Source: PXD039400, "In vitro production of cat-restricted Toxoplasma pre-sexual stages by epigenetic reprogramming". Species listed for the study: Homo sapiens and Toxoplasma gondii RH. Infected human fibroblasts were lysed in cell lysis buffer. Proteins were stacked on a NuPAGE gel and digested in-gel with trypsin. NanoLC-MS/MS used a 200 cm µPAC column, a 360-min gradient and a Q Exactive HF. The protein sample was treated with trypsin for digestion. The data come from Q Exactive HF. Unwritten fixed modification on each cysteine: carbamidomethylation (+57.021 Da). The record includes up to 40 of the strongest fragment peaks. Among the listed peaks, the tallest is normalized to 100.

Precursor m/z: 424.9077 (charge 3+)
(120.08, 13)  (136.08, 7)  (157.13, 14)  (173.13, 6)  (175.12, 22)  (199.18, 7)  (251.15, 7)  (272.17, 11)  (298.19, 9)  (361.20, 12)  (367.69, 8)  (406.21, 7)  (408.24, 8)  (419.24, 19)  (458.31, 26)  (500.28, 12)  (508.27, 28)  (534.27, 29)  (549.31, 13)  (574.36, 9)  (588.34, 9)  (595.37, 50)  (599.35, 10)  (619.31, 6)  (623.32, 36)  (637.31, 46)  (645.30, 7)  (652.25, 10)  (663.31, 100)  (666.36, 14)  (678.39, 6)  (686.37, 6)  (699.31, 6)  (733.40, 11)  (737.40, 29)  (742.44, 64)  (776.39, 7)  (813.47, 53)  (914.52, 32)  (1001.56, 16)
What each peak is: {"175.12": "y1", "458.31": "y4", "595.37": "y5", "298.19": "y5²⁺", "742.44": "y6", "813.47": "y7", "914.52": "y8", "1001.56": "y9", "157.13": "a2", "120.08": "immonium F"}
Peptide: LASSTAFHALVR (0.99)
Theoretical neutral mass: 1271.6986 Da | Intensity explained: 38% | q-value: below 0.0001 | Source protein: HEAT repeat-containing protein 1 (BN1205_095120, B6KAG9) | Protein positions: 898-909 | Protein's organism: Toxoplasma gondii | Observed mass: 1271.701 Da | Order not fixed by the main ion series: L1-S3, A9-V11